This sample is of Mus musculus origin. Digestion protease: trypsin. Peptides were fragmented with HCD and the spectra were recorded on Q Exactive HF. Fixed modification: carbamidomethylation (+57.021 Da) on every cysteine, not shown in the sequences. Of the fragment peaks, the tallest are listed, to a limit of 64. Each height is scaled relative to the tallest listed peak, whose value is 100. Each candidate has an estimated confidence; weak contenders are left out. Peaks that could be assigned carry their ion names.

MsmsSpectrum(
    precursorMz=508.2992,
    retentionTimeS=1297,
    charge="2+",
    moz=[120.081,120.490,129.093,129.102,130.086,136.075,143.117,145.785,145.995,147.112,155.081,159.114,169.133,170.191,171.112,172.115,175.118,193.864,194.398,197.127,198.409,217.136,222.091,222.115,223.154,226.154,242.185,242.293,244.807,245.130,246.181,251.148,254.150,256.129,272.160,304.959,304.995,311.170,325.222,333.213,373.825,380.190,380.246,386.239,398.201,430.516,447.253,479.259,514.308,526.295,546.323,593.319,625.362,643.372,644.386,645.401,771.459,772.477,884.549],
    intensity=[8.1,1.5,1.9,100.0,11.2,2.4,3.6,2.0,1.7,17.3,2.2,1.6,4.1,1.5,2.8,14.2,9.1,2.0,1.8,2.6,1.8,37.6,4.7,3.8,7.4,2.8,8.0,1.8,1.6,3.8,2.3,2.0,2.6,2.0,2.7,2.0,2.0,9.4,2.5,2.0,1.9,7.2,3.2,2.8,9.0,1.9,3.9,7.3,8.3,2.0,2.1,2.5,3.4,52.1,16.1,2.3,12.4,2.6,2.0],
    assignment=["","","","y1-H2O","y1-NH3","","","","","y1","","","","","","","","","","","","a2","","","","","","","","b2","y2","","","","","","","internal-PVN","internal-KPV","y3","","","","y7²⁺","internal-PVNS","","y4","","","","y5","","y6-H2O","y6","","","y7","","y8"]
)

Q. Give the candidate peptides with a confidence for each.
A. MLKPVNSVK (confidence 99%)

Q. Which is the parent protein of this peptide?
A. Zinc finger protein 518A (Znf518a, B2RRF6), residues 1404 to 1412; the same sequence is also encoded elsewhere (other genes: 1).